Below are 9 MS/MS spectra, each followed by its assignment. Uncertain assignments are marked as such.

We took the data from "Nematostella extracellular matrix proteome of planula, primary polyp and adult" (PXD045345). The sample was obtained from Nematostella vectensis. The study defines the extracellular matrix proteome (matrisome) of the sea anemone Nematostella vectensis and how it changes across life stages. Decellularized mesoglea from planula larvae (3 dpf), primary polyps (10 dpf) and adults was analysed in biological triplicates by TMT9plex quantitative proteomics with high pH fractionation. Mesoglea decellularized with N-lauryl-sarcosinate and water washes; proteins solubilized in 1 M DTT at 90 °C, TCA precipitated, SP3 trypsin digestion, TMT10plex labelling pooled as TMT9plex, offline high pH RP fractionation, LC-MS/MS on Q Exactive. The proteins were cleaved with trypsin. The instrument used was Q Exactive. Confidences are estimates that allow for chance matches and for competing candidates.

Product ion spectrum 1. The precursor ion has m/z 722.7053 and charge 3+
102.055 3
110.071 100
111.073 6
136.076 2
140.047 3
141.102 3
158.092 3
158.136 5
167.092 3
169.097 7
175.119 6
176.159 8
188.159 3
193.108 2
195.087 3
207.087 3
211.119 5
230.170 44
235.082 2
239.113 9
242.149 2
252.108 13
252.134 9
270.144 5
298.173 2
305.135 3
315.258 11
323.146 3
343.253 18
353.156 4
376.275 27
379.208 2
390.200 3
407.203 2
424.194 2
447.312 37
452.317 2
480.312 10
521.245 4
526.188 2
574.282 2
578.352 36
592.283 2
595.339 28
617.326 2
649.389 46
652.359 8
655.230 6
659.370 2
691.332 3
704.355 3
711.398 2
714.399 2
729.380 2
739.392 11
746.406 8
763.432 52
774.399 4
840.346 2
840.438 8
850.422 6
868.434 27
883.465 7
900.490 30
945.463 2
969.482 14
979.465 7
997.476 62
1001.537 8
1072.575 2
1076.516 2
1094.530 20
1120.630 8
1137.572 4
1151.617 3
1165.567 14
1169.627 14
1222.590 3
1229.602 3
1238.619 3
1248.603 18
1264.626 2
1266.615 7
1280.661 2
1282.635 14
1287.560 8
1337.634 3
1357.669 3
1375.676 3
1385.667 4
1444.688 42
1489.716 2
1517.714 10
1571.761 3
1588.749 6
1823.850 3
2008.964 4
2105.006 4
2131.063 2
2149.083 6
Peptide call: (+229.16)-IHDGSEEPATHNAMAK(+229.16)
Estimated probability: 0.99
Chemical formula: C86[13C]8H150N24[15N]2O30S; Explained intensity: 81%; Cleavages seen: 15 of 15; Source protein: Clathrin heavy chain (NEMVEDRAFT_v1g163153, A7RVC0)
Peak annotations: Imm-H 110.071, b7 997.476, y5 763.432, y4 649.389, intact tag 230.170, y2 447.312, y3 578.352, y6 900.490, b3 595.339, b6 868.434, y1 376.275, b8 1094.530, b10-H2O 1248.603, b1 343.253, b9 1165.567, a7 969.482, y9 1169.627, int. HN 252.108, a1 315.258, b5 739.392, b2 480.312, b12 1517.714, int. TH 239.113, int. PAT-H2O 252.134, a6 840.438, b4 652.359, y7 1001.537, y5-NH3 746.406, b7-H2O 979.465, y6-NH3 883.465, b10 1266.615, int. PA 169.097, b13 1588.749, b6-H2O 850.422, Imm-H isotope 111.073, int. PAT 270.144, int. TH-CO 211.119, a9 1137.572, b11-H2O 1385.667, int. THN 353.156, int. PATHN 521.245, y13 1571.761, int. HNA 323.146, int. PA-CO 141.102, y9-H2O 1151.617, y15 1823.850, a10 1238.619, Imm-E 102.055, int. ATHN 424.194, y10-H2O 1280.661, b8-H2O 1076.516, y8 1072.575, int. PATH 407.203, a5 711.398, a2 452.317, b3^2+ 298.173, a12 1489.716, int. PATHNA 592.283, b9-H2O^2+ 574.282

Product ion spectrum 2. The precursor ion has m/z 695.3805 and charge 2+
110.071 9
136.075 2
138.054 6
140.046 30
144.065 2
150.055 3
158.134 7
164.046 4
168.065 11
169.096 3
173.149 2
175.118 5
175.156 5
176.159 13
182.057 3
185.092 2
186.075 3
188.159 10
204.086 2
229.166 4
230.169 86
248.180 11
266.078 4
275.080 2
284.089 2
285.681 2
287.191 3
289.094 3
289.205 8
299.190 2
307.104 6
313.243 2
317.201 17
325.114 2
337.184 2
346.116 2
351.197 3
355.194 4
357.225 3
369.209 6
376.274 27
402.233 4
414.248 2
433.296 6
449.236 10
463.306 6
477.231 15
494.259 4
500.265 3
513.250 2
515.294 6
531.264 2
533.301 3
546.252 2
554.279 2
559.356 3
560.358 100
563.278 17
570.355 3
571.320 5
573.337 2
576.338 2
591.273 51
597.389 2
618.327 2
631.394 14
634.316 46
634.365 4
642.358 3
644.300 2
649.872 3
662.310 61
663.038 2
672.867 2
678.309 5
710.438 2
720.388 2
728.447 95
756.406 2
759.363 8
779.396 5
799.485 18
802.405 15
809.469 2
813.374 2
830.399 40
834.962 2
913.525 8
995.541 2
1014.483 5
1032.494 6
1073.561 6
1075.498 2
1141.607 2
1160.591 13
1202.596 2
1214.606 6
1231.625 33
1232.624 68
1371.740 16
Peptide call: (+229.16)-SC(+57.02)NAPAPSK(+229.16)
Estimated probability: 0.99
Chemical formula: C53[13C]8H102N14[15N]2O18S; Explained intensity: 62%; Cleavages seen: 8 of 8; Source protein: Uncharacterized protein (NEMVEDRAFT_v1g92068, A7RSV2)
Peak annotations: y3 560.358, y5 728.447, intact tag 230.169, b4 662.310, b3 591.273, a4 634.316, b6 830.399, y1 376.274, y6 799.485, b1 317.201, a3 563.278, b2 477.231, a6 802.405, y4 631.394, a2 449.236, a1 289.205, b5 759.363, y7 913.525, y8 1073.561, y2 463.306, b8 1014.483, int. AP 169.096, b6-NH3 813.374, int. PS 185.092, y5-H2O 710.438, int. APAP 337.184, int. C(+57.02)N 275.080, int. C(+57.02)NA 346.116, b4-H2O 644.300

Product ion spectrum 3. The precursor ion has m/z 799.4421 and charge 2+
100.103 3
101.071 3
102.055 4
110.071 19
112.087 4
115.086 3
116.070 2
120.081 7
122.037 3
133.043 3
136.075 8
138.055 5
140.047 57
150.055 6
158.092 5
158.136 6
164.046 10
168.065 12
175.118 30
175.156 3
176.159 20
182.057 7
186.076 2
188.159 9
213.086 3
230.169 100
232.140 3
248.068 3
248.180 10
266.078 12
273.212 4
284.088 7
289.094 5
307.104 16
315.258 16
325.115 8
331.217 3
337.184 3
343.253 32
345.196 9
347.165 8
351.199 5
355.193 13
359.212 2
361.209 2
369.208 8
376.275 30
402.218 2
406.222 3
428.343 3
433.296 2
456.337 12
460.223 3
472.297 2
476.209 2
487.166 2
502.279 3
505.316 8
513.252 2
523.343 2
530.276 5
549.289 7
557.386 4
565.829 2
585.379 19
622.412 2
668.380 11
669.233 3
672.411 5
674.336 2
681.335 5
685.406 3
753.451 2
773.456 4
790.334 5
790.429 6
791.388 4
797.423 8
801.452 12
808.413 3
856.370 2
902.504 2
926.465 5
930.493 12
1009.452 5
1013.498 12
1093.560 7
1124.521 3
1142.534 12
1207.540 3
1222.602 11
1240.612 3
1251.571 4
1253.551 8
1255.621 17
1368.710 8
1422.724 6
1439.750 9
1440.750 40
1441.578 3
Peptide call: (+229.16)-LLESEEYEK(+229.16)
Estimated probability: 0.99
Chemical formula: C66[13C]8H118N12[15N]2O24; Explained intensity: 42%; Cleavages seen: 8 of 8; Source protein: N-terminal kinase-like protein (NEMVEDRAFT_v1g129166, A7SRT0)
Peak annotations: intact tag 230.169, b1 343.253, y1 376.275, b3 585.379, y8 1255.621, a1 315.258, b2 456.337, b5 801.452, b6 930.493, y6 1013.498, y7 1142.534, b8 1222.602, y3 668.380, Imm-Y 136.075, y2 505.316, y4 797.423, b7 1093.560, p-H2O^2+ 790.429, y5 926.465, b4 672.411, Imm-E 102.055, a5 773.456, a3 557.386, a2 428.343, y7-H2O 1124.521, a6 902.504

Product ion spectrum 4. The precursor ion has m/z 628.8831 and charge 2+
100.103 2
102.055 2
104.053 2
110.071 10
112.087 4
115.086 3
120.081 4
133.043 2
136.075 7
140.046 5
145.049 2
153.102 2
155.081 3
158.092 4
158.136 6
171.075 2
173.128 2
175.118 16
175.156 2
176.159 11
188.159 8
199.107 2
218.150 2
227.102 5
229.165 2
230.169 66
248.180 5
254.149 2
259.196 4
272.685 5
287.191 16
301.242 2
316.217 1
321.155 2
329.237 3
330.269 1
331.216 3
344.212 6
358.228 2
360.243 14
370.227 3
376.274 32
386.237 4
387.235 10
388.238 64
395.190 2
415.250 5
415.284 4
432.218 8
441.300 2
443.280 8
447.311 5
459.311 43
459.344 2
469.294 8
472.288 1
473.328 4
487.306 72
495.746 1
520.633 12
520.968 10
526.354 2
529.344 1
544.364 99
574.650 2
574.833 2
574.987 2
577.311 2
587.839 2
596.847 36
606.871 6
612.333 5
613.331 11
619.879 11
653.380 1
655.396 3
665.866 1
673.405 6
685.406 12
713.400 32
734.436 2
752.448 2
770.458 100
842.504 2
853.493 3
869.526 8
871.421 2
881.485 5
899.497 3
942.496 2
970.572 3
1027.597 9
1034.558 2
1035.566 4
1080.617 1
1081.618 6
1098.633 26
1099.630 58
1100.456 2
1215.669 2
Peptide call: (+229.16)-GTVPEPAK(+229.16)
Estimated probability: 0.99
Chemical formula: C51[13C]8H99N11[15N]2O16; Explained intensity: 61%; Cleavages seen: 7 of 7; Source protein: TOG domain-containing protein (NEMVEDRAFT_v1g183698, A7RZB8)
Peak annotations: y5 770.458, y3 544.364, b3 487.306, intact tag 230.169, b2 388.238, a3 459.311, b5 713.400, y1 376.274, b1 287.191, a2 360.243, a5 685.406, p-H2O^2+ 619.879, y6 869.526, b3-H2O 469.294, y4 673.405, y2 447.311, int. PE 227.102, b7 881.485, a1 259.196, y4-H2O 655.396, y7 970.572, b2-H2O 370.227, a7 853.493, y3-H2O 526.354, int. PE-CO 199.107, int. PEPA 395.190, y5-H2O 752.448, Imm-E 102.055

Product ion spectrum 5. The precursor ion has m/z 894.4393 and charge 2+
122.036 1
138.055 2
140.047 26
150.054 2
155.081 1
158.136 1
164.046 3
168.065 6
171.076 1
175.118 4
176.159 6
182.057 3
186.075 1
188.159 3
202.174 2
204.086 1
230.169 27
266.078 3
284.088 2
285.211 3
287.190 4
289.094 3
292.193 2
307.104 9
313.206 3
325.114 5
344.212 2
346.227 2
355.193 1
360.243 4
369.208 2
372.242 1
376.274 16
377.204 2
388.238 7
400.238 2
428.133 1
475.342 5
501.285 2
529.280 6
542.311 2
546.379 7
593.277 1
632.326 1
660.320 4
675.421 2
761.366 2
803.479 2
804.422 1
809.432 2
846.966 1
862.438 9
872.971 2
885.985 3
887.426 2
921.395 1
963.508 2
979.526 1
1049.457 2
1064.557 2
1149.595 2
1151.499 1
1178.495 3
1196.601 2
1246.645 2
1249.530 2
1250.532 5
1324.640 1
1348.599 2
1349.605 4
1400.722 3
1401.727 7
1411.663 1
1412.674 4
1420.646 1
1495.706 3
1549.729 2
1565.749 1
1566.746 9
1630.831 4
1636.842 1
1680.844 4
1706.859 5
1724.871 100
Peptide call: (+229.16)-M(+15.99)SEMTC(+57.02)QEAVK(+229.16)
Estimated probability: 0.90
Chemical formula: C67[13C]8H128N16[15N]2O25S3; Explained intensity: 25%; Cleavages seen: 10 of 10; Source protein: Proteasome subunit alpha type (NEMVEDRAFT_v1g235516, A7SIA2)
Peak annotations: intact tag 230.169, y1 376.274, p-CH4SO^2+ 862.438, y3 546.379, b3-CH4SO 529.280, y2 475.342, b4-CH4SO 660.320, b8-CH4SO 1178.495, y4 675.421, b5-CH4SO 761.366, y6 963.508, b9-CH4SO 1249.530, b1 377.204, y7 1064.557, b10-CH4SO 1348.599, y5 803.479, b2-CH4SO 400.238, b7-CH4SO 1049.457, b3 593.277, y9 1324.640, b6-CH4SO 921.395, y10 1411.663

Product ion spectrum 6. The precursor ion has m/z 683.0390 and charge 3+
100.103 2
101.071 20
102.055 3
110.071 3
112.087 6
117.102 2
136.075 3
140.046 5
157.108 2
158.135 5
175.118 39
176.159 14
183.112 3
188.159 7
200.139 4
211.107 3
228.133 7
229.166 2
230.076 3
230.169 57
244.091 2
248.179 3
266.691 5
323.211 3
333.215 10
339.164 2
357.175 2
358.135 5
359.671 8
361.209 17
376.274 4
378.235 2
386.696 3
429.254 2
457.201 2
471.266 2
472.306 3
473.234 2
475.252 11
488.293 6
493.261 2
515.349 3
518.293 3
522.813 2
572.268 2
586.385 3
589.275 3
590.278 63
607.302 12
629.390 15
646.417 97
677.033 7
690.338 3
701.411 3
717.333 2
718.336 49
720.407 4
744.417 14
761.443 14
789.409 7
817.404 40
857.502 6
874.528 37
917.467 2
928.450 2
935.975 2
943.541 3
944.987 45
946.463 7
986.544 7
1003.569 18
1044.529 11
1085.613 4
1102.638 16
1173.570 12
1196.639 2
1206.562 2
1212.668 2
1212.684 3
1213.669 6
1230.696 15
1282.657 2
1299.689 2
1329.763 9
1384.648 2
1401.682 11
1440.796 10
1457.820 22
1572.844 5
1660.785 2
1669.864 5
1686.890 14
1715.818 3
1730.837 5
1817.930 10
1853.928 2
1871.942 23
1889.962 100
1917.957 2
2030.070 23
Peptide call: (+229.16)-MNDQVQVEIDNK(+229.16)R
Estimated probability: 0.99
Chemical formula: C80[13C]8H149N23[15N]2O28S; Explained intensity: 68%; Cleavages seen: 12 of 12; Source protein: Tropomyosin (NEMVEDRAFT_v1g184098, A7S0C0)
Peak annotations: y3 646.417, b3 590.278, intact tag 230.169, b4 718.336, b5 817.404, y1 175.118, y5 874.528, y10 1457.820, Imm-Q 101.071, y6 1003.569, b1 361.209, y7 1102.638, y8 1230.696, y3-NH3 629.390, y12 1686.890, y4-NH3 744.417, y4 761.443, b8 1173.570, b7 1044.529, b10 1401.682, b2 475.252, y10-NH3 1440.796, a1 333.215, y9 1329.763, int. QV 228.133, p-H2O^3+ 677.033, a5 789.409, y6-NH3 986.544, y5-NH3 857.502, Imm-R-NH3 112.087, y8-NH3 1213.669, int. NDQ 358.135, y11 1572.844, y2^2+ 266.691, y12-NH3 1669.864, int. QV-CO 200.139, y10-H2O^2+ 720.407, y7-NH3 1085.613, Imm-E 102.055, int. NK(+229.16) 472.306, a4 690.338, int. ND 230.076, y8-H2O 1212.684, y2-NH3 515.349, y1-H2O 157.108, int. DQ 244.091, int. QVE-H2O 339.164, y5-NH3^2+ 429.254, b3-H2O 572.268, b10-NH3 1384.648, int. QVE 357.175, int. NDQV 457.201

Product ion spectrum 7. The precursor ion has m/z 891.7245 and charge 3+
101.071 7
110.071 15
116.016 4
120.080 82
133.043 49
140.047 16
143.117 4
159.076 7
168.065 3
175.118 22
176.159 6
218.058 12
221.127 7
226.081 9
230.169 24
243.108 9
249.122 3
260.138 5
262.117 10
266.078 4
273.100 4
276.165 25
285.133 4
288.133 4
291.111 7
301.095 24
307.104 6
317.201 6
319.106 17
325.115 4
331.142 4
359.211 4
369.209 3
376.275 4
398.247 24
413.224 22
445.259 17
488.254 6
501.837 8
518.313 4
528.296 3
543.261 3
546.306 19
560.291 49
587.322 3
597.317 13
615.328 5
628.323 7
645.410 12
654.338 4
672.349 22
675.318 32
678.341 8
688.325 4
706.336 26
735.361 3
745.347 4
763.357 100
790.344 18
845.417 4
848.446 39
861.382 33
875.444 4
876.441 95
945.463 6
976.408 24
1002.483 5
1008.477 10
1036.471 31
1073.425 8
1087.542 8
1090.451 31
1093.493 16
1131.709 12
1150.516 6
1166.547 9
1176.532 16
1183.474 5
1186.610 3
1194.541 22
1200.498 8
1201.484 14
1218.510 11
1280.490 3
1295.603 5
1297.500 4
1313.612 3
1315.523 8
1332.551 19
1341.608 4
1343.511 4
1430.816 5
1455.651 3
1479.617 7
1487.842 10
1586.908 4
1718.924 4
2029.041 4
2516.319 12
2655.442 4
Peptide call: (+229.16)-SQTC(+57.02)GLC(+57.02)GTFNQNDADDFHTR
Estimated probability: 0.99
Chemical formula: C106[13C]4H166N33[15N]O40S2; Explained intensity: 78%; Cleavages seen: 20 of 20
Peak annotations: b5 763.357, b6 876.441, Imm-F 120.080, y4 560.291, Imm-C(cam) 133.043, a6 848.446, y7 861.382, y5 675.318, b7 1036.471, y9 1090.451, b4 706.336, y2 276.165, intact tag 230.169, y8 976.408, int. TC(+57.02)G-H2O 301.095, y3 413.224, y1 175.118, b9 1194.541, y11 1332.551, b3 546.306, y6 790.344, b2 445.259, int. TC(+57.02)G 319.106, b9-H2O 1176.532, b8 1093.493, Imm-H 110.071, y10-NH3 1201.484, int. C(+57.02)G 218.058, y10 1218.510, a7 1008.477, int. FN 262.117, int. NQ 243.108, a9 1166.547, y9-NH3 1073.425, y11-NH3 1315.523, a4 678.341, y10-H2O 1200.498, int. TF-CO 221.127, int. GT 159.076, y12 1479.617, Imm-Q 101.071, b1 317.201, int. FH 285.133, int. C(+57.02)GL 331.142, b10 1341.608, a3 518.313, b4-H2O 688.325, b5-H2O 745.347, a5 735.361, b11 1455.651, int. TF 249.122, b3-H2O 528.296, y4-NH3 543.261, a10 1313.612

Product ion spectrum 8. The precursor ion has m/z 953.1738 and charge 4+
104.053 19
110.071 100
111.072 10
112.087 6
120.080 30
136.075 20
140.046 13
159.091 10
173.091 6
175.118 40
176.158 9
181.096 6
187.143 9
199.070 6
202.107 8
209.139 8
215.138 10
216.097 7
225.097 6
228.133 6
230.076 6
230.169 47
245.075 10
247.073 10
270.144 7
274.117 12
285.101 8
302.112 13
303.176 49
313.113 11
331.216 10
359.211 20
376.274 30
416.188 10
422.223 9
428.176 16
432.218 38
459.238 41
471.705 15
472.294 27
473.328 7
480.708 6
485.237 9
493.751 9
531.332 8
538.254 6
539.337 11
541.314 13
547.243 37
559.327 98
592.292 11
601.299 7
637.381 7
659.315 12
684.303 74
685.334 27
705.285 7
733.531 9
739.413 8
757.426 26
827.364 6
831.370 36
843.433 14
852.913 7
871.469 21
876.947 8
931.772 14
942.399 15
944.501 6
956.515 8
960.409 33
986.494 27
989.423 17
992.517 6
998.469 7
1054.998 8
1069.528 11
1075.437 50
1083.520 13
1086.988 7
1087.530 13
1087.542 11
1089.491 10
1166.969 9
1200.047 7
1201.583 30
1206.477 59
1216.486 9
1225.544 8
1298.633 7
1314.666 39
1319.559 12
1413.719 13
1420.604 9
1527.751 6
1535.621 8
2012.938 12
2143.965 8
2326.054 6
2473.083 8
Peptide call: (+229.16)-ELSPTNDTNLVNSHM(+15.99)NMMDTLMDEFHDEQR
Estimated probability: 0.40
Alternatives: (+229.16)-ELSPTNDTNLVNSHMNM(+15.99)MDTLMDEFHDEQR, 0.30; (+229.16)-ELSPTNDTNLVNSHMNMM(+15.99)DTLMDEFHDEQR, 0.30
Too few site-determining ions to place the modification firmly.
Source protein: Dynein axonemal heavy chain 7 (NEMVEDRAFT_v1g161999, A7RRR2)
Peak annotations (top candidate): Imm-H 110.071, b3 559.327, y5 684.303, y9 1206.477, y8 1075.437, y2 303.176, intact tag 230.169, y1 175.118, b10 1314.666, y3 432.218, y4 547.243, y6 831.370, y7 960.409, b9 1201.583, Imm-F 120.080, b2 472.294, b7 986.494, b5 757.426, b6 871.469, b1 359.211, Imm-M 104.053, int. PTND 428.176, y7-H2O^2+ 471.705, y7-H2O 942.399, b3-H2O 541.314, b16 2012.938, y10 1319.559, b8-H2O 1069.528, b8 1087.542, int. MD 247.073, int. TL 215.138, y6^2+ 416.188, a1 331.216, int. DE 245.075, y11 1420.604, int. TL-CO 187.143, a3 531.332, b5-H2O 739.413, b20-H2O 2473.083, b17 2143.965, int. HM(+15.99) 285.101, y12 1535.621, int. TN 216.097, b16-NH3^2+ 998.469, b19-CH4SO 2326.054, Imm-R-NH3 112.087, int. NL 228.133, int. ND 230.076, y7^2+ 480.708, int. SH 225.097

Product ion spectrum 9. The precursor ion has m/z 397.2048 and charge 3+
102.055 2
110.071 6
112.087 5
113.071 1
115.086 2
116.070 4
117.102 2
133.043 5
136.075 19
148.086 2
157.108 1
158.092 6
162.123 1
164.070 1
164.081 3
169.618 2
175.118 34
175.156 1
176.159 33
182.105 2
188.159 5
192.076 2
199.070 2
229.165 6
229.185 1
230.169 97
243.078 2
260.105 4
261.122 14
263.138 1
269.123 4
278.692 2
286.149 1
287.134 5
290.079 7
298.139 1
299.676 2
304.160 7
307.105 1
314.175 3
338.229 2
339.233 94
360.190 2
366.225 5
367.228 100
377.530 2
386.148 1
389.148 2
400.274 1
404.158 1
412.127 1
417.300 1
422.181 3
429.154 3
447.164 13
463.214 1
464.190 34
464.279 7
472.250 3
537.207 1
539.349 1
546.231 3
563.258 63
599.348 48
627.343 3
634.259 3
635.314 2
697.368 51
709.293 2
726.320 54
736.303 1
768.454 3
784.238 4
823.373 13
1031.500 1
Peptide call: (+229.16)-HPYVC(+57.02)ER
Estimated probability: 0.99
Chemical formula: C49[13C]4H81N14[15N]O14S; Explained intensity: 79%; Cleavages seen: 6 of 6; Source protein: C-type lectin domain-containing protein (NEMVEDRAFT_v1g66344, A7RGE2)
Peak annotations: b1 367.228, intact tag 230.169, a1 339.233, y4 563.258, y5 726.320, a3 599.348, y3 464.190, y1 175.118, Imm-Y 136.075, int. PY 261.122, y6 823.373, y3-NH3 447.164, y2 304.160, b2 464.279, int. C(+57.02)E 290.079, y1-NH3 158.092, Imm-H 110.071, y2-NH3 287.134, Imm-R-NH3 112.087, Imm-C(cam) 133.043, int. VC(+57.02) 260.105, y4-NH3 546.231, b3 627.343, b3^2+ 314.175, y5-NH3 709.293, Imm-E 102.055, int. PYV 360.190, int. VC(+57.02)E 389.148, int. YV 263.138, y1-H2O 157.108, y2-H2O 286.149